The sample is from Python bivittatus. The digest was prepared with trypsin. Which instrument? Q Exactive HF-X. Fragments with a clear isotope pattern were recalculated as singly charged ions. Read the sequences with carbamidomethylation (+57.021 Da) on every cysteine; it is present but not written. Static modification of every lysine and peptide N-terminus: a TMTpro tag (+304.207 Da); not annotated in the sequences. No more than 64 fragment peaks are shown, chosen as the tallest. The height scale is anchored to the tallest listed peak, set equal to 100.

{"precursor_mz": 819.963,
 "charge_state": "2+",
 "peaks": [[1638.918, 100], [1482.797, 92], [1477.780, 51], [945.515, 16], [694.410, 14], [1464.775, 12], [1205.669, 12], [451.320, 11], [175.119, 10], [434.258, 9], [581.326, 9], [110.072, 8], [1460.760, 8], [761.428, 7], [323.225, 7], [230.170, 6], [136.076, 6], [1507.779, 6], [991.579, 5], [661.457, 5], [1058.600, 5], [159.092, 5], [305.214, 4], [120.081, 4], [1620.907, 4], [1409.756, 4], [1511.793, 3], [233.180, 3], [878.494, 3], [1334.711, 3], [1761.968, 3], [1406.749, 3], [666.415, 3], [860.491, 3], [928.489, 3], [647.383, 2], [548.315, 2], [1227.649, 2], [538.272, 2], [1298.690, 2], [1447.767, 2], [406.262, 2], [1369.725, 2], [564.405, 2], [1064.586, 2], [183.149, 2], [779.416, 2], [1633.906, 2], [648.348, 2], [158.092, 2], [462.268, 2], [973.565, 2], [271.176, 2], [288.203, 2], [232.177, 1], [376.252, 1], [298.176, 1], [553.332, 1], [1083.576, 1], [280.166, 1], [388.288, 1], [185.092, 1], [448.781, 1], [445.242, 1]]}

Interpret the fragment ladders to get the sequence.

The 2+ precursor at m/z 819.963 corresponds to a neutral mass of 1637.911 Da.

y series read C-terminus first; origin at water plus a proton (19.018):
y1 175.119: +156.101 = R
y2 288.203: +113.084 = L/I
y4 462.268: +174.065 = maybe S + S
y5 648.348: +186.080 = W
y6 761.428: +113.080 = L/I
y8 945.515: +184.087 = maybe P + S; order not shown
y9 1058.600: +113.085 = L/I
y10 1205.669: +147.069 = F
What is left from the last y ion to MH+: 433.25 = E with the terminal +304.21

Reading from the N-terminal end, the b series starts at a proton (1.007):
b1 434.258: +433.251 = E with the terminal +304.21
b2 581.326: +147.068 = F
b3 694.410: +113.084 = L/I
b5 878.494: +184.084 = maybe P + S; order not shown
b6 991.579: +113.085 = L/I

These singly charged ions give only part of the sequence: EFL(184.084 Da)LW(174.065 Da)LR. Any L could be I.

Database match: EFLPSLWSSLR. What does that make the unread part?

184.084 Da is PS, whose residues add up to 184.085.
174.065 Da is SS, whose residues add up to 174.064.
Total: 1637.910 Da calculated, 1637.911 Da from the precursor.

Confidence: 99%
Peak labels: 1638.918 [parent], 945.515 [y8], 694.410 [b3], 1205.669 [y10], 175.119 [y1], 434.258 [b1], 581.326 [b2], 761.428 [y6], 991.579 [b6], 1058.600 [y9], 159.092 [immonium W], 305.214 [intact tag], 120.081 [immonium F], 878.494 [b5], 666.415 [a3], 860.491 [b5-H2O], 928.489 [y8-NH3], 406.262 [a1], 648.348 [y5], 158.092 [y1-NH3], 462.268 [y4], 973.565 [b6-H2O], 271.176 [y2-NH3], 288.203 [y2], 298.176 [int LPS], 553.332 [a2], 280.166 [int LPS-H2O], 445.242 [y4-NH3]